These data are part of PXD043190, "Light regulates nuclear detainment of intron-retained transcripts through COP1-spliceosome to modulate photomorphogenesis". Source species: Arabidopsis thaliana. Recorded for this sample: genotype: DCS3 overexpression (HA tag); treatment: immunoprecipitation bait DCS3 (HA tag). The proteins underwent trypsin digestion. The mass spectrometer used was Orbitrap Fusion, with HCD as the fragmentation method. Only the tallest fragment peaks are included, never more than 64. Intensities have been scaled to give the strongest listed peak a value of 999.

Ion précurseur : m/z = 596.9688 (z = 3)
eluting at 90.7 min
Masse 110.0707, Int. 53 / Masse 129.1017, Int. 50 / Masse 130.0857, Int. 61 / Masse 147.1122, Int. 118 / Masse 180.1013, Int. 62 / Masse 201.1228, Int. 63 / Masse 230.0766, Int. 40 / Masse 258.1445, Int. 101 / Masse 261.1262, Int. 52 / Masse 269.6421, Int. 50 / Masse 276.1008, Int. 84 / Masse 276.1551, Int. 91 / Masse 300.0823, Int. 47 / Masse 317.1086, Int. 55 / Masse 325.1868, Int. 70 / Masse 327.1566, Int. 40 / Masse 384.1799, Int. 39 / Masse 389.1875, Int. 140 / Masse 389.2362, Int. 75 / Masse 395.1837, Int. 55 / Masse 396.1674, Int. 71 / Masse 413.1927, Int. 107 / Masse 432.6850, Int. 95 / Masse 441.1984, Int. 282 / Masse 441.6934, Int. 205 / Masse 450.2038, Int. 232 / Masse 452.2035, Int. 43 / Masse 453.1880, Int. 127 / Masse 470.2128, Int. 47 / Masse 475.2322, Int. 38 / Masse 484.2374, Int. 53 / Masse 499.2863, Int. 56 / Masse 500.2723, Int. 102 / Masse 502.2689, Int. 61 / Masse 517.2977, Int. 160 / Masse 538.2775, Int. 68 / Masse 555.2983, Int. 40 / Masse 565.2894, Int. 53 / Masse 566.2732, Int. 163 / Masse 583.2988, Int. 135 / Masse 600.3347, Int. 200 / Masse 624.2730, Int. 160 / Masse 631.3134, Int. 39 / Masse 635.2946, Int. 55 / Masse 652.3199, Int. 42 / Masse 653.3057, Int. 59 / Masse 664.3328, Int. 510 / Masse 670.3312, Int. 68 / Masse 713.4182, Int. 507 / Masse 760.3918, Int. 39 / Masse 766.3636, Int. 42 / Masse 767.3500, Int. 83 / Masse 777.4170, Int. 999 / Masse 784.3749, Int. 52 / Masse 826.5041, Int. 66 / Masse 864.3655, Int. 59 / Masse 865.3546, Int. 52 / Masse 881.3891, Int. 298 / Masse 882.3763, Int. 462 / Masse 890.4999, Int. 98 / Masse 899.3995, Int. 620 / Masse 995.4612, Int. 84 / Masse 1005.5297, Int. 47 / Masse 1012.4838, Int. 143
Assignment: QFHGLSNDILM[Oxidation]QLEK
Conf.: almost certain
Mods: oxidation on M11; Elemental formula: C78H125N21O25S; Theoretical neutral mass: 1787.8876 Da; Intensity explained: 89%; Bonds covered: 12 of 14; Observed mass: 1787.885 Da; Residues the ladder does not order: Q1-H3
Peak annotations: 147.1122 [y1 +K], 276.1551 [y2 +E], 389.2362 [y3 +L], 517.2977 [y4 +Q], 664.3328 [y5 +M[Oxidation]], 777.4170 [y6 +L], 890.4999 [y7 +I], 1005.5297 [y8 +D], 413.1927 [b3 +QFH], 470.2128 [b4 +G], 583.2988 [b5 +L], 670.3312 [b6 +S], 784.3749 [b7 +N], 899.3995 [b8 +D], 450.2038 [b8++], 1012.4838 [b9 +I], 129.1017 [y1-H2O], 130.0857 [y1-NH3], 258.1445 [y2-H2O], 499.2863 [y4-H2O], 500.2723 [y4-NH3], 600.3347 [y5-CH4SO], 713.4182 [y6-CH4SO], 760.3918 [y6-NH3], 826.5041 [y7-CH4SO], 395.1837 [b3-H2O], 396.1674 [b3-NH3], 452.2035 [b4-H2O], 453.1880 [b4-NH3], 565.2894 [b5-H2O], 566.2732 [b5-NH3], 652.3199 [b6-H2O], 653.3057 [b6-NH3], 327.1566 [b6-NH3++], 766.3636 [b7-H2O], 767.3500 [b7-NH3], 384.1799 [b7-NH3++], 881.3891 [b8-H2O], 882.3763 [b8-NH3], 441.1984 [b8-H2O++], 441.6934 [b8-NH3++], 995.4612 [b9-NH3], 201.1228 [int. LS], 230.0766 [int. ND], 261.1262 [int. LM[Oxidation]], 276.1008 [int. M[Oxidation]Q], 317.1086 [int. SND], 389.1875 [int. LM[Oxidation]Q], 502.2689 [int. ILM[Oxidation]Q], 110.0707 [imm H]